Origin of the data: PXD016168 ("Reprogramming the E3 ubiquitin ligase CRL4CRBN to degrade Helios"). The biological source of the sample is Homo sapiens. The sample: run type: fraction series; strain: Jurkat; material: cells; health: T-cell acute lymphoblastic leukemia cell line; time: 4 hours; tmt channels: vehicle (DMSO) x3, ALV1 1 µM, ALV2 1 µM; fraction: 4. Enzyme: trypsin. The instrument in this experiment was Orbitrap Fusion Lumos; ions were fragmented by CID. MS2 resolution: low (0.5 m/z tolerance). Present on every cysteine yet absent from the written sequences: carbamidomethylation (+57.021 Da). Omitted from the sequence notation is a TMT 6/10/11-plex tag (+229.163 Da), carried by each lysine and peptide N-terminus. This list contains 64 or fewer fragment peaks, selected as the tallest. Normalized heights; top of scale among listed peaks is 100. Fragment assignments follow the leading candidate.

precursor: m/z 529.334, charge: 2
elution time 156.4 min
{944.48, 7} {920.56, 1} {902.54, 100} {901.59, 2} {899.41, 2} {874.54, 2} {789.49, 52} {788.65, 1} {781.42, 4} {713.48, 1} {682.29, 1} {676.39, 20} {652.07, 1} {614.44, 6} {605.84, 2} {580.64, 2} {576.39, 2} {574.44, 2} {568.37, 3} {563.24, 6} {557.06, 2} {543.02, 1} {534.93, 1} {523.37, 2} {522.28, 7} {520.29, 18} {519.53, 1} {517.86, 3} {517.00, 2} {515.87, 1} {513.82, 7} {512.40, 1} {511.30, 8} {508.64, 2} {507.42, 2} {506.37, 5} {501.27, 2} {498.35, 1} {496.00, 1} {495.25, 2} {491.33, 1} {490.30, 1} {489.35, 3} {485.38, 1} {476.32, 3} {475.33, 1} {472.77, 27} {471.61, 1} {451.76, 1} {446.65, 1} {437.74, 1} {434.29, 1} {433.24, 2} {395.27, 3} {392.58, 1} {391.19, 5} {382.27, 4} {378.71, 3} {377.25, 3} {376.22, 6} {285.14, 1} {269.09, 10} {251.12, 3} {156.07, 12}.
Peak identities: 156.07 = y1 | 269.09 = y2 | 382.27 = y3 | 377.25 = b1 | 563.24 = b3 | 676.39 = b4 | 789.49 = b5 | 902.54 = b6 | 251.12 = y2-H2O | 520.29 = parent-H2O(2+)
Leading candidate: FSVLLLH
Certainty: confident, 98%
Runners-up: none
Chemical formula: C49[13C]4H85N10[15N]O11
Calculated mass: 1056.6535 Da
Share of listed intensity explained: 60%
Backbone bonds with an ion: 5 of 6
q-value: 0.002
Source protein: Putative protein-lysine deacylase ABHD14B (ABHD14B, Q96IU4)
Position in protein: 33-39
Measured neutral mass: 1056.653 Da
Cleavage: one end was not made by the enzyme
Residues whose order the peaks leave open: S2-V3